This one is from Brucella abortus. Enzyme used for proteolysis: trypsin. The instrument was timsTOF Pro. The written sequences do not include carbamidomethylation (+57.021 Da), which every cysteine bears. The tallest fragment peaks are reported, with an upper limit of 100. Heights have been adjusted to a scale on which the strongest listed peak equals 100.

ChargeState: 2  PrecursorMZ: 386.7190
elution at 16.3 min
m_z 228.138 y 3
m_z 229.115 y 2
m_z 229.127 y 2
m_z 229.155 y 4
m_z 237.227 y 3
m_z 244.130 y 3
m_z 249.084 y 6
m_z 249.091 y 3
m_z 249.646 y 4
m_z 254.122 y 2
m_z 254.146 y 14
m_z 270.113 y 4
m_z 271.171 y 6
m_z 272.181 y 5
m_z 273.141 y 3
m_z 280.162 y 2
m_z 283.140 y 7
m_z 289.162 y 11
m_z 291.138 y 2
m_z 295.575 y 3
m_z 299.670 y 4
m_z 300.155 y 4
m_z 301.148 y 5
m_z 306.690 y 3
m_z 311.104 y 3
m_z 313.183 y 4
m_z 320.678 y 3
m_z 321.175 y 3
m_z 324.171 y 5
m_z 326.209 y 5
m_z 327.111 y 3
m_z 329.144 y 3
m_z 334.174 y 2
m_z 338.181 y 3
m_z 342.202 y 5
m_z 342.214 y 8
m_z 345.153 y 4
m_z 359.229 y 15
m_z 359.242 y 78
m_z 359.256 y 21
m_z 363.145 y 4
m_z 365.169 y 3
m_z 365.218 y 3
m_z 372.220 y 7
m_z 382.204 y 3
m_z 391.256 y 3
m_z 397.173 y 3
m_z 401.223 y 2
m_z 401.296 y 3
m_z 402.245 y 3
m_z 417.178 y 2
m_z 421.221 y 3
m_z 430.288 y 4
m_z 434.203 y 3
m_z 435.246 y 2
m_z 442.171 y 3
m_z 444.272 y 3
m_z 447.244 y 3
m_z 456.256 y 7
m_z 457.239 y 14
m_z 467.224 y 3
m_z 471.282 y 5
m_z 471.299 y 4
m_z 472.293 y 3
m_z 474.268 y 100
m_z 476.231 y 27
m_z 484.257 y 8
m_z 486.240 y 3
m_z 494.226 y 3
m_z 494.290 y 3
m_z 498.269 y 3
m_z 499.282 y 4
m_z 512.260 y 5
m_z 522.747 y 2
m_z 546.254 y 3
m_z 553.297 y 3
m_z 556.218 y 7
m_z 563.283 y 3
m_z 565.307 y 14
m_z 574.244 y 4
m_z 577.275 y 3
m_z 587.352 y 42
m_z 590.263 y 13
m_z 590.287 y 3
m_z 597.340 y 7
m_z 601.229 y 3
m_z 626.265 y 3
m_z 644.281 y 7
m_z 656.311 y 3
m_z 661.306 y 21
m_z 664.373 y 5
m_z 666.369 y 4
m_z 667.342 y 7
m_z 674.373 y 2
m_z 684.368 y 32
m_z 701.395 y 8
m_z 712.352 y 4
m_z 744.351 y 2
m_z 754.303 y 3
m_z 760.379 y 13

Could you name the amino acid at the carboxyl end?
The residue is arginine (R).

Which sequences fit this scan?
ANIDAIR (prob. 0.98)

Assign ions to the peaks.
y4-NH3 2+ at 229.127, internal-IDA at 300.155, y3-NH3 at 342.214, y3 at 359.242, b4-NH3 at 397.173, y4-H2O at 456.256, y4-NH3 at 457.239, b5-H2O at 467.224, y4 at 474.268, y5 at 587.352, y6-NH3 at 684.368, y6 at 701.395

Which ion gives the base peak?
The ion observed at m/z 474.268 is y4. It represents the last 4 residues (DAIR), charge 1+.

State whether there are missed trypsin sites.
Zero.